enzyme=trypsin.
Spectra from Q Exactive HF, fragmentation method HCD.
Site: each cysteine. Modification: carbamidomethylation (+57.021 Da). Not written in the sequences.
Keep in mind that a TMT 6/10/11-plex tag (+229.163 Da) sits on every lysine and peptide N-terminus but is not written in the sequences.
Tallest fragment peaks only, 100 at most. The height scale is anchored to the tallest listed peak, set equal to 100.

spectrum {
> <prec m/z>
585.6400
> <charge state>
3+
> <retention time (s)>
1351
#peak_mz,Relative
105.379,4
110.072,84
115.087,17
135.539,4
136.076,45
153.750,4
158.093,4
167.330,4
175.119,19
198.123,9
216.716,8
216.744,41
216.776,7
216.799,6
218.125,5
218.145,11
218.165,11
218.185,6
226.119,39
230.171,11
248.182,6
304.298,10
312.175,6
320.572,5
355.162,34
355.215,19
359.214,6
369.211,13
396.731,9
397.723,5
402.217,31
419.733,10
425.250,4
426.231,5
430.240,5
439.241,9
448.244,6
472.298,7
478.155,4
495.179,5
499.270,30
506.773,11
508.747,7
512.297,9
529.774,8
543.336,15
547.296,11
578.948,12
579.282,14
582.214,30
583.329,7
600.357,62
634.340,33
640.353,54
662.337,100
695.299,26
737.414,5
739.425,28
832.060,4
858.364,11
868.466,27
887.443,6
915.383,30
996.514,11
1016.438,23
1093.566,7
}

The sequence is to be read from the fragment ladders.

The precursor has m/z 585.6400 and charge 3+, which gives a neutral mass of 1753.898 Da.

The y-ion series, read from the C-terminus, with a start of 19.018 (water plus a proton):
y1 175.119: +156.101 = R
y2 312.175: +137.056 = H
y4 512.297: +200.122 = perhaps L/I + S, or T + V (order unknown)
y5 583.329: +71.032 = A
y6 640.353: +57.024 = G
y7 739.425: +99.072 = V
y8 868.466: +129.041 = E
y9 996.514: +128.048 = Q
y10 1093.566: +97.052 = P
Beyond the last y ion, up to the whole peptide (MH+): 661.34 = a gap, left open

b fragments, read from the N-terminus, starting with one proton (1.007):
b2 402.217: +401.210 = perhaps D + G, after taking off the terminal +229.16 (order unknown)
b3 499.270: +97.053 = P
b4 662.337: +163.067 = Y
b6 887.443: +225.106 = perhaps P + Q (order unknown)

What the steps support is <gap 401.210>PYPQEVGA<gap 200.122>HR; they leave the rest open.

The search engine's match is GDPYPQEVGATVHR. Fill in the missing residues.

401.210: [TMT6plex]-GD, 401.211 by calculation
200.122: TV, 200.116 by calculation
Whole peptide: calculated 1753.895 Da, measured 1753.898.

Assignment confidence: secure
Assigned peaks:
110.07: imm H
136.08: imm Y
158.09: y1-NH3
175.12: y1
198.12: internal PQ-CO
226.12: internal PQ
230.17: cleaved tag
312.18: y2
355.16: internal PQE
402.22: b2
499.27: b3
512.30: y4
547.30: y10(2+)
583.33: y5
634.34: a4
640.35: y6
662.34: b4
739.43: y7
868.47: y8
887.44: b6
996.51: y9
1093.57: y10
Looks chimeric with: ELAGHTGYLSCCR [z=3] - b2 472.30, y3 495.18, b3 543.34, y4 582.21, b4 600.36, y5 695.30, b5 737.41, y6 858.36, y7 915.38